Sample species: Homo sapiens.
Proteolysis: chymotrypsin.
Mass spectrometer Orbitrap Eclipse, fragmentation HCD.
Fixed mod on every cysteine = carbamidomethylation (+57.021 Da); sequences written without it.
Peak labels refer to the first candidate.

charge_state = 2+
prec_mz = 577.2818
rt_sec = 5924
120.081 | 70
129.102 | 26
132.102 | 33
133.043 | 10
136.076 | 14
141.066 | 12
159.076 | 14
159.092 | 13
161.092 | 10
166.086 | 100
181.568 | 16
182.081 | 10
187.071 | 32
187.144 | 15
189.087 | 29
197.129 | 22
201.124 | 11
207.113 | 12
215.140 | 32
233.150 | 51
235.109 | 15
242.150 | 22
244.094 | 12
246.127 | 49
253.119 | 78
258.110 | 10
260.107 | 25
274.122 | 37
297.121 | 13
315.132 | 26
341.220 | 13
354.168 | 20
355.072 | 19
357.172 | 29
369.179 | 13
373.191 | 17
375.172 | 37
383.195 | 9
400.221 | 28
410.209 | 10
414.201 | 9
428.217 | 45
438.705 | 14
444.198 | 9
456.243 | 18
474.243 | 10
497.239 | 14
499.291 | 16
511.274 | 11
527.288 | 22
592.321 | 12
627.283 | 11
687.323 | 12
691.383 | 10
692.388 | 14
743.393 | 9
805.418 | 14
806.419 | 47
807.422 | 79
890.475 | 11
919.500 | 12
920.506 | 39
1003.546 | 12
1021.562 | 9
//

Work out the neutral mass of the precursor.
In daltons, 1152.549, from (m/z − 1.00728) × 2.

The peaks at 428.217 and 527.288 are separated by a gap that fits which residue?
The gap comes to 99.071. The residue that fits is valine (V), residue mass 99.068.

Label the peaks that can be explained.
166.086 y1 +F, 253.119 y2 +S, 354.168 y3 +T, 627.283 y5 +CI, 187.071 b2 +AD, 258.110 b3 +A, 315.132 b4 +G, 428.217 b5 +L, 527.288 b6 +V, 687.323 b7 +C, 235.109 y2-H2O, 297.121 b4-H2O, 410.209 b5-H2O, 159.076 a2, 400.221 a5, 499.291 a6, 242.150 internal AGL, 244.094 internal DAG, 341.220 internal AGLV, 373.191 internal LVC, 375.172 internal CIT, 474.243 internal VCIT, 120.081 imm F, 133.043 imm C(cam)

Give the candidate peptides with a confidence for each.
1. ADAGLVCITSF | almost certain

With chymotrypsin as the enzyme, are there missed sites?
1 (after L5).

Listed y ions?
y1, y2, y3 and y5.

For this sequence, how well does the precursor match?
Expected m/z 577.2815; deviation +0.5 ppm.

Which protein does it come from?
Bifunctional 3'-phosphoadenosine 5'-phosphosulfate synthase 1 (PAPSS1, O43252), residues 121 to 131; the same sequence is also encoded elsewhere (other genes: 1).